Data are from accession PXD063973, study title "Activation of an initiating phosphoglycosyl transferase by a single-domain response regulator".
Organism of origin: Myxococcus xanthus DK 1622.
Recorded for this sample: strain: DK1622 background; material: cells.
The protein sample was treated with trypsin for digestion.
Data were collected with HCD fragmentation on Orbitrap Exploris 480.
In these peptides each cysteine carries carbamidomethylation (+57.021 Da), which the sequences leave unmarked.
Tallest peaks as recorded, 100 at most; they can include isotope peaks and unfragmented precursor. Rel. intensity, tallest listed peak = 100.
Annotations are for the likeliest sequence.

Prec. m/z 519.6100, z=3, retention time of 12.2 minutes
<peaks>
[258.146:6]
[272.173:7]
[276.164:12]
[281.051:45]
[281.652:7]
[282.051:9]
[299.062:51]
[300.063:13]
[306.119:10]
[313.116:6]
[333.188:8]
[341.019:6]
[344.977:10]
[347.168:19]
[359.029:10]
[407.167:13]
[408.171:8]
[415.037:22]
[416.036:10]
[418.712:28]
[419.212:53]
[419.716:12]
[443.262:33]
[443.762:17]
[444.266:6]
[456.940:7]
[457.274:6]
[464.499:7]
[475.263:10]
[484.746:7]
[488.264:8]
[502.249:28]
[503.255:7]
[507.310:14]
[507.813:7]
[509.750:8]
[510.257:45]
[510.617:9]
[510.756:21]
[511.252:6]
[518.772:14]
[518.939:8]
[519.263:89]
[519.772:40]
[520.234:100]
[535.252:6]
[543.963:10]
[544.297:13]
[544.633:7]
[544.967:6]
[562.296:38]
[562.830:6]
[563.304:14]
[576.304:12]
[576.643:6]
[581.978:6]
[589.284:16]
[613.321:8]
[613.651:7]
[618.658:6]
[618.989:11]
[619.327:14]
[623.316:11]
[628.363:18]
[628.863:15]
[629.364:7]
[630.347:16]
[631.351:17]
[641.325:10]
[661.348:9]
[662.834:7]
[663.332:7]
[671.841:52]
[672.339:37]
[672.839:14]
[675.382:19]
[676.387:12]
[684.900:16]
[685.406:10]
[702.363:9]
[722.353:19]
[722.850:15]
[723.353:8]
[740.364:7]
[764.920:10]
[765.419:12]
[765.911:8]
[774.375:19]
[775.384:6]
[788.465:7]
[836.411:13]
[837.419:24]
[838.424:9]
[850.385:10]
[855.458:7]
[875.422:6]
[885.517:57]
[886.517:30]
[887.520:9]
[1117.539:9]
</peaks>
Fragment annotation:
y12++ 671.84
y12++ isotope 672.34
y4+ 502.25
y13++ 722.35
y5+ 589.28
y13++ isotope 722.85
y12++ 2nd isotope 672.84
y11++ 623.32
b12++ 641.33
y10+ 1117.54
y6+ 702.36
y13++ 2nd isotope 723.35
b8+ 855.46
y12-NH3++ 663.33
y4+ isotope 503.26
y12-H2O++ 662.83
y2-H2O+ 258.15
Candidate: ITPKGETQLSPEEK [probable]
Calculated monoisotopic mass: 1555.8094 Da
Precursor error: -0.8 ppm
Cleavages seen: 8 of 13
Protein: DNA-directed RNA polymerase subunit beta (rpoB, Q1D7U3)
Residues: 910-923
Neutral mass: 1555.808 Da
Apparently also in the isolation window: SNQNTCLNQKPIISKGDR/4 at m/z 519.02, with y3+ 347.17, y4+ 475.26, y5+ 562.30, y7+ 788.47, y8+ 885.52